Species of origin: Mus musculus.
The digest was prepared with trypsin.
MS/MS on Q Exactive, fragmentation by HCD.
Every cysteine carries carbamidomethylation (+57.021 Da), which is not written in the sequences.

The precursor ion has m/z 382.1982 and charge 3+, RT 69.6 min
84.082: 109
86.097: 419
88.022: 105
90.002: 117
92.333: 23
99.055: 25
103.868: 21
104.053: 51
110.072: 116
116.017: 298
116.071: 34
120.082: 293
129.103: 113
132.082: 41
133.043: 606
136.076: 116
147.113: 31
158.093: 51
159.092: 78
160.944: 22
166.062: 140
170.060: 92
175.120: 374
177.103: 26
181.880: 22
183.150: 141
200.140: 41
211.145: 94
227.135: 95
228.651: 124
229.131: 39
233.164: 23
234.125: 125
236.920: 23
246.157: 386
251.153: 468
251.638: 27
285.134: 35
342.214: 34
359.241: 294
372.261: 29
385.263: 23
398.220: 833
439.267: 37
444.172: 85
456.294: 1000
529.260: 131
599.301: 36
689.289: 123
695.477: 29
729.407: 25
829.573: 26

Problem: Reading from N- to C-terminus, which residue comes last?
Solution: R = arginine.

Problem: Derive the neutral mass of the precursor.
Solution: The expression (m/z − 1.00728) × 3 evaluates to 1143.573 Da.

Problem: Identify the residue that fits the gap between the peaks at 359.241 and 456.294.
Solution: It works out to 97.053, which fits proline (P) (residue mass 97.053).

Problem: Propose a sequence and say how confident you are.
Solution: IHFMCPLAR [99%]

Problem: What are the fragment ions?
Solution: 86.097 Imm-L/I, 104.053 Imm-M, 110.072 Imm-H, 120.082 Imm-F, 133.043 Imm-C(cam), 158.093 y1-NH3, 175.120 y1, 183.150 int(PL-CO), 211.145 int(PL), 228.651 y4++, 229.131 y2-NH3, 246.157 y2, 251.153 b2, 285.134 int(HF), 342.214 y3-NH3, 359.241 y3, 398.220 b3, 439.267 y4-NH3, 456.294 y4, 529.260 b4, 599.301 y5-NH3, 689.289 b5

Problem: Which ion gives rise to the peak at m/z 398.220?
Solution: At m/z 398.220 the ion is b3, which denotes the first 3 residues (IHF), charge 1+.

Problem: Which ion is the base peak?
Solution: m/z 456.294 is y4: the last 4 residues (PLAR), charge 1+.

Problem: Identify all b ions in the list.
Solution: b2, b3, b4 and b5.

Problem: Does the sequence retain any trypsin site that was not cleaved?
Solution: There are none.